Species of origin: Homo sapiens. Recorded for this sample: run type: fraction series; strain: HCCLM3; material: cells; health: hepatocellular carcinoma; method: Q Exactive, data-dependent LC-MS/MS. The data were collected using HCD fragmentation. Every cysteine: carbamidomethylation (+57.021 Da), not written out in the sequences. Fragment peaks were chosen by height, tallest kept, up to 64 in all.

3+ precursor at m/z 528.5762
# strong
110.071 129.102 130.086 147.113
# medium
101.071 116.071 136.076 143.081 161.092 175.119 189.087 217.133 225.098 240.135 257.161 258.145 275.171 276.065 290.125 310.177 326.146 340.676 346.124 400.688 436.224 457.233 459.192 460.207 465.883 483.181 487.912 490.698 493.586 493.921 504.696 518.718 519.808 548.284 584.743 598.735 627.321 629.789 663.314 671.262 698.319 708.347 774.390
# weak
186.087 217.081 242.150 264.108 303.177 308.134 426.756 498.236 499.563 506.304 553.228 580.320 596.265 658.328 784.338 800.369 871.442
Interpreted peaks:
immonium Q 101.071
immonium H 110.071
y1-H2O 129.102
y1-NH3 130.086
y1 147.113
a2 161.092
b2 189.087
int SE 217.081
int HS 225.098
int IQ 242.150
y2-H2O 257.161
y2-NH3 258.145
y2 275.171
int DC 276.065
b3-H2O 308.134
b3 326.146
int SEE 346.124
y6 2+ 400.688
y7 2+ 457.233
y11 3+ 465.883
int HSEE 483.181
y12 3+ 499.563
b9 2+ 518.718
y4 548.284
b10 2+ 598.735
y10 2+ 629.789
y5 663.314
b6 671.262
y11 2+ 698.319
b7 784.338
y6 800.369
Possible sequences:
- STHSEELHDCIQK - 99%
Mods: only the fixed ones | Chemical formula: C64H102N20O25S | Calculated monoisotopic mass: 1582.7046 Da | Precursor error: +1.4 ppm | Cleavages seen: 10 of 12 | Taxon: Homo sapiens | Neutral mass: 1582.707 Da